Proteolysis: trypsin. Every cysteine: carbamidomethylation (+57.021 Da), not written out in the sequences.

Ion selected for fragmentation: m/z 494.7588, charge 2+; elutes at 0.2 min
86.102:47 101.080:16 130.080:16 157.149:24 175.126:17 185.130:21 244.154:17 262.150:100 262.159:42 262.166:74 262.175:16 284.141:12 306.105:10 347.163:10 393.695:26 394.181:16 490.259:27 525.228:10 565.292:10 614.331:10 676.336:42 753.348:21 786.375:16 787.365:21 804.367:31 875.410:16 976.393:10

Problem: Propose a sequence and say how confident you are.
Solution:
* IAQGELDSR	0.99

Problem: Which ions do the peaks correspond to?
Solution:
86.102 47 n/a
101.080 16 n/a
130.080 16 n/a
157.149 24 n/a
175.126 17 n/a
185.130 21 b2
244.154 17 n/a
262.150 100 y2
262.159 42 n/a
262.166 74 n/a
262.175 16 n/a
284.141 12 n/a
306.105 10 n/a
347.163 10 n/a
393.695 26 y7-H2O++
394.181 16 y7-NH3++
490.259 27 y4
525.228 10 n/a
565.292 10 n/a
614.331 10 n/a
676.336 42 y6
753.348 21 n/a
786.375 16 y7-H2O
787.365 21 y7-NH3
804.367 31 n/a
875.410 16 y8
976.393 10 n/a

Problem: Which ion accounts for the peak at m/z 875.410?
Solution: m/z 875.410 corresponds to y8, i.e. the last 8 residues (AQGELDSR), charge 1+.

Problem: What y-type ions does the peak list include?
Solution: y2, y4, y6 and y8.

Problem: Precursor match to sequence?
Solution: Compared with the calculated m/z (494.7565), the error amounts to +4.6 ppm.

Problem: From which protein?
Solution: ATP-dependent protease ATPase subunit HslU (hslU, O25254, Helicobacter pylori), residues 164 to 172.